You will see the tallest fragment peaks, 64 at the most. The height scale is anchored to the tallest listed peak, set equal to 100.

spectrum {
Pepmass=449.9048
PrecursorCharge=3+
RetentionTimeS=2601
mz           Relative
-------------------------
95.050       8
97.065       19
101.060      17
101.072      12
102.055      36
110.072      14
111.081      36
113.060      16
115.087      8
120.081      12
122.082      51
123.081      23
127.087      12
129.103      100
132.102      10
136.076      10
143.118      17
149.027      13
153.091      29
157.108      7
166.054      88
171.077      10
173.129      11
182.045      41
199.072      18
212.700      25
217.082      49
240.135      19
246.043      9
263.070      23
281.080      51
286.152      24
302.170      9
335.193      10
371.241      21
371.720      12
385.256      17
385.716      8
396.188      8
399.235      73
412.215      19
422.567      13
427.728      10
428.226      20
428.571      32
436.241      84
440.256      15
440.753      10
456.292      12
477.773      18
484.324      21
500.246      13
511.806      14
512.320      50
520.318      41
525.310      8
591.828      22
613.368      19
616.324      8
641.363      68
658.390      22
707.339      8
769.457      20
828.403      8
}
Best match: RELLEKQGIDM(ox) (99%)
Modified residues: oxidation on M11 | Formula: C56H98N16O20S | Precursor mass error: +4.6 ppm | Intensity explained: 44% | Bonds covered: 8 of 10 | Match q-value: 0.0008 | Observed mass: 1346.693 Da | Order taken from the database: R1-E2, Q7-G8
Fragment assignments:
mz,ion
101.072,imm. Q
102.055,imm. E
166.054,y1+
217.082,y2-CH4SO+
263.070,y2-H2O+
281.080,y2+
286.152,b2+
371.241,a3+
399.235,b3+
428.571,precursor-CH4SO+++
440.256,b7-H2O++
440.753,b7-NH3++
477.773,b8++
484.324,a4+
512.320,b4+
525.310,b9-H2O++
591.828,b10++
613.368,a5+
641.363,b5+
707.339,y6+
769.457,b6+

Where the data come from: The sample was obtained from Homo sapiens. Conditions of this sample: strain: HAP1; material: cultured cells; extract: HLA class I immunopeptides (W6/32 immunoprecipitation). Proteolytic digestion was not part of the sample preparation. Peptides were fragmented with HCD and the spectra were recorded on Q Exactive HF.